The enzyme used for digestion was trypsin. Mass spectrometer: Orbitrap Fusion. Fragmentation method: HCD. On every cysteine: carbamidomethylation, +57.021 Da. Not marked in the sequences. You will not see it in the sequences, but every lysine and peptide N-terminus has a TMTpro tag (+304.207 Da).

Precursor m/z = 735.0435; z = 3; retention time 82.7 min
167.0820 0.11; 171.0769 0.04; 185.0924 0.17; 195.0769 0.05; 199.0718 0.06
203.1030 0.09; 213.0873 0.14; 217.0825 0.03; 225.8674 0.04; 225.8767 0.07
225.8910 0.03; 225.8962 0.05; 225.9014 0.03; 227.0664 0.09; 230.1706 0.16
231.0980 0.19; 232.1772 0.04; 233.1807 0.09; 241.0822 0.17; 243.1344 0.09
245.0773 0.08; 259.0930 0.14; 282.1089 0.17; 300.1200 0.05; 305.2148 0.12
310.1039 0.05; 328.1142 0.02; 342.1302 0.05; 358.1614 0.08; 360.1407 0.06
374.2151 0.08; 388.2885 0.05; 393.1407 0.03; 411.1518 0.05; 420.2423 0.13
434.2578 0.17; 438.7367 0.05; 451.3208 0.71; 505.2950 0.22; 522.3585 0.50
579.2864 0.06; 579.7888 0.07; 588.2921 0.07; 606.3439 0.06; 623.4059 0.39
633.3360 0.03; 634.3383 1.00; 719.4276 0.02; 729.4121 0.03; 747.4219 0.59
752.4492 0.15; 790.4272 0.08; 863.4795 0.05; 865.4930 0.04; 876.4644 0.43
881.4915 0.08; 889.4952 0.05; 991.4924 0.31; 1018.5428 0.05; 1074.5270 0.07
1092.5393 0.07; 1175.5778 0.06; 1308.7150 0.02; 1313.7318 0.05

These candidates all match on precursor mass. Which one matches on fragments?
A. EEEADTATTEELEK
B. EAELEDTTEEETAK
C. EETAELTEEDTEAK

Answer: B
Matched b and y ions by option: 2 for A, 12 for B and 4 for C.

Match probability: 99%
Assignments:
185.0924: internal-TT-H2O
199.0718: internal-DT-H2O
203.1030: internal-TT
213.0873: internal-TE-H2O
217.0825: internal-DT
227.0664: internal-ED-H2O
231.0980: internal-TE
241.0822: internal-EE-H2O
243.1344: internal-EL
245.0773: internal-ED
259.0930: internal-EE
305.2148: cleaved tag
342.1302: internal-TEE-H2O
358.1614: internal-LED
360.1407: internal-TEE
434.2578: b1
451.3208: y1
505.2950: b2
522.3585: y2
606.3439: a3
623.4059: y3
634.3383: b3
719.4276: a4
729.4121: b4-H2O
747.4219: b4
752.4492: y4
863.4795: y5-H2O
876.4644: b5
881.4915: y5
991.4924: b6
1074.5270: b7-H2O
1092.5393: b7
1175.5778: b8-H2O